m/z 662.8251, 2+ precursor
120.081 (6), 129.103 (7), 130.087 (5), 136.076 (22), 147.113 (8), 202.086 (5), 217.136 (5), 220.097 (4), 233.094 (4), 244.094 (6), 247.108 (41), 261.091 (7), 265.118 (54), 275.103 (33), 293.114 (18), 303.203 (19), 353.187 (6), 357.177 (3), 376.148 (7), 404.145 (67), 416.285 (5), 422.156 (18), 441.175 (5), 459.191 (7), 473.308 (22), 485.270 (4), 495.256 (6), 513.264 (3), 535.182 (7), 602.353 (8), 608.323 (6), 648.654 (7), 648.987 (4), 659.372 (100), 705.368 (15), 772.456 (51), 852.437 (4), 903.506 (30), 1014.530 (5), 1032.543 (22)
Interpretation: EYEMLGEGLGVK (prob. 0.99)
Modified residues: none
Molecular formula: C58H93N13O20S
Monoisotopic mass: 1323.6381 Da
Share of listed intensity explained: 80%
Bond coverage: 9 of 11
Protein match: Dynactin subunit 2 (DCTN2, Q13561)
Location: 85-96
What each peak is: 129.103 is y1-H2O, 130.087 is y1-NH3, 136.076 is imm Y, 147.113 is y1, 233.094 is internal EM-CO, 244.094 is internal GEG, 261.091 is internal EM, 265.118 is a2, 275.103 is b2-H2O, 293.114 is b2, 303.203 is y3, 357.177 is internal LGEG, 404.145 is b3-H2O, 416.285 is y4, 422.156 is b3, 473.308 is y5, 535.182 is b4-H2O, 602.353 is y6, 659.372 is y7, 772.456 is y8, 903.506 is y9, 1014.530 is y10-H2O, 1032.543 is y10

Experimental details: Derived from Homo sapiens. MS2 fragmentation method: HCD.